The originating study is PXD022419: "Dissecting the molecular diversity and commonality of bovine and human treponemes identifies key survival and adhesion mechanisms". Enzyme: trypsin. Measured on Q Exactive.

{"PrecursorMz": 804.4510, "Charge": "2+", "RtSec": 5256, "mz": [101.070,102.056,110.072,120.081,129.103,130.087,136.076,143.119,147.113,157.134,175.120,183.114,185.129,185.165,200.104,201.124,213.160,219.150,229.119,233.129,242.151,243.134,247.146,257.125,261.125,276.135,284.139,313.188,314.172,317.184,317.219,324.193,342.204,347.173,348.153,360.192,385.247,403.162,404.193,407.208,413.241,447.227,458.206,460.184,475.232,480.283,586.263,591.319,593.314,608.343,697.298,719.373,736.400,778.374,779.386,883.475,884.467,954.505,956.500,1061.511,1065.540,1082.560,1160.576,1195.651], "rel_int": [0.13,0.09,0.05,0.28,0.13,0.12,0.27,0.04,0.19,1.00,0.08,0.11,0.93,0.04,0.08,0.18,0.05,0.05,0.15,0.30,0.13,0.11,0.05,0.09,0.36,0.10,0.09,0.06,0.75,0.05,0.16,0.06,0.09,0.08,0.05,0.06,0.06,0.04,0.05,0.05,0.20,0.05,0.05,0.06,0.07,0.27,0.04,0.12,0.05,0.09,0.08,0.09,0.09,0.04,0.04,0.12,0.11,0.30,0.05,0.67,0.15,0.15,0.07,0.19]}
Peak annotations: 147.113 is y1 +K, 317.219 is y3 +GI, 480.283 is y4 +Y, 608.343 is y5 +Q, 736.400 is y6 +Q, 883.475 is y7 +F, 954.505 is y8 +A, 1082.560 is y9 +Q, 1195.651 is y10 +L, 185.129 is b2 +AI, 314.172 is b3 +E, 413.241 is b4 +V, 129.103 is y1-H2O, 130.087 is y1-NH3, 591.319 is y5-NH3, 719.373 is y6-NH3, 1065.540 is y9-NH3, 157.134 is a2, 385.247 is a4, 185.165 is int VL-CO, 200.104 is int QA, 201.124 is int EV-CO, 213.160 is int VL, 229.119 is int EV, 242.151 is int LQ, 243.134 is int IE, 257.125 is int QQ, 276.135 is int FQ, 313.188 is int LQA, 324.193 is int IEV-H2O, 342.204 is int IEV, 347.173 is int QAF, 404.193 is int FQQ, 475.232 is int QAFQ, 101.070 is Q immonium, 102.056 is E immonium, 120.081 is F immonium, 136.076 is Y immonium
Possible identities:
#1 AIEVLQAFQQYGIK - 90%
PTMs: none; Elemental formula: C75H118N18O21; Calculated monoisotopic mass: 1606.8719 Da; Matched intensity: 73%; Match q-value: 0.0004; Protein: Tetratricopeptide repeat protein (HMPREF9195_00105, A0AA87NNY9); Residues: 362-375